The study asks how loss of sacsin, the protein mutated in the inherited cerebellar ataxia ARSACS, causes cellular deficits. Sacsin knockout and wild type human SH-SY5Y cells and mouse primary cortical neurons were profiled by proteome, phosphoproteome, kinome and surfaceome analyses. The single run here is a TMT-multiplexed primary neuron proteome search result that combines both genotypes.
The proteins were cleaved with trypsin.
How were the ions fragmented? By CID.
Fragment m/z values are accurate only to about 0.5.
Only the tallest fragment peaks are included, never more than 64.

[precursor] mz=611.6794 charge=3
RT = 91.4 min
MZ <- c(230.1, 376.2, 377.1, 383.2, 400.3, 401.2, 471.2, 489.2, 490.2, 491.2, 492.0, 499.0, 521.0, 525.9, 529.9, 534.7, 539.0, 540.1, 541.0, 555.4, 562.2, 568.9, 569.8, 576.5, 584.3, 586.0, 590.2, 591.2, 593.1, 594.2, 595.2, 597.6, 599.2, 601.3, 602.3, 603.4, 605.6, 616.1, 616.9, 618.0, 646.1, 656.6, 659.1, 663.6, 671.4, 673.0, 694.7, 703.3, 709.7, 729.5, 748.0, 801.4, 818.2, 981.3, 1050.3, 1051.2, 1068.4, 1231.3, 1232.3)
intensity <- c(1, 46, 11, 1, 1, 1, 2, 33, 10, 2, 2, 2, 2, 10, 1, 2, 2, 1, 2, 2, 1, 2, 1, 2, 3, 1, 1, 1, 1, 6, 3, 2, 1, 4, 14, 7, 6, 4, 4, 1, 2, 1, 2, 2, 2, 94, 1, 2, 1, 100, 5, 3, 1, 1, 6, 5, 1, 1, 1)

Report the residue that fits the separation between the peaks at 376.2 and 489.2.
Subtraction gives 113.0, which matches the residue mass of leucine or isoleucine (L/I) (113.1).

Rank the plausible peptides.
  (tmt)-YVYYYSYLLK(tmt) - 99%

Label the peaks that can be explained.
[(376.2, "y1"), (377.1, "y1 iso1"), (489.2, "y2"), (490.2, "y2 iso1"), (492.0, "b2"), (525.9, "b6-H2O++"), (534.7, "b6++"), (584.3, "y3-H2O"), (602.3, "y3"), (603.4, "y3 iso1"), (605.6, "parent-H2O+++"), (616.1, "b7++"), (673.0, "b8++"), (729.5, "b9++")]